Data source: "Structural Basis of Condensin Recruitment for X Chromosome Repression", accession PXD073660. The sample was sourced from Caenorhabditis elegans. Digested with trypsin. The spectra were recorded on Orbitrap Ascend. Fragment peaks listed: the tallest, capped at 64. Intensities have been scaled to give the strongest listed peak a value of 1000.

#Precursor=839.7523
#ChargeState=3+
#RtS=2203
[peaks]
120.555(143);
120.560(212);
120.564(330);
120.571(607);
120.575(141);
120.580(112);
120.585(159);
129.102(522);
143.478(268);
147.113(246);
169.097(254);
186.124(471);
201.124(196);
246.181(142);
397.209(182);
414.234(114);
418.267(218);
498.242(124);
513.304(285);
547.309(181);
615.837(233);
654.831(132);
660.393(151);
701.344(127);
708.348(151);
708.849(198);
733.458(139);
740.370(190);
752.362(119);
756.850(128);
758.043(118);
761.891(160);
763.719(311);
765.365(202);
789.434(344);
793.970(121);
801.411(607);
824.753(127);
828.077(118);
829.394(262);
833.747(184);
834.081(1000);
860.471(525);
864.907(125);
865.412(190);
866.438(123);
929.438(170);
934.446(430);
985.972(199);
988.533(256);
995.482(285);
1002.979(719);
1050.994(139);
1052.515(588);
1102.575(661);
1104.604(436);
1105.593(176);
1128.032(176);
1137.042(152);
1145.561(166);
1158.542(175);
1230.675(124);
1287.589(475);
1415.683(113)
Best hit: DLK(cam)VHSEEYEKNQAEIEATVK
Estimated probability: 0.50
Competing matches: D(cam)LKVHSEEYEKNQAEIEATVK (confidence 0.20)
Positional isomers that this scan does not fully resolve.
Assignments (top candidate):
y1-18 129.102
y1 147.113
a2 201.124
y2 246.181
b3-17 397.209
b3 414.234
y4 418.267
b8^2 498.242
b4 513.304
y5 547.309
y11^2 615.837
y6 660.393
b11^2 708.348
b11^2 13C 708.849
b12-17^2 756.850
y13^2 761.891
y19^3 763.719
b12^2 765.365
y7 789.434
y20^3 801.411
b13^2 829.394
prec-18^3 833.747
prec-17^3 834.081
y8 860.471
b14^2 864.907
b14^2 13C 865.412
b7 866.438
b15^2 929.438
y16^2 934.446
b16^2 985.972
y9 988.533
b8 995.482
y17^2 1002.979
y18^2 1052.515
y10 1102.575
b19-17^2 1128.032
b9 1158.542
y11 1230.675
b10 1287.589
b11 1415.683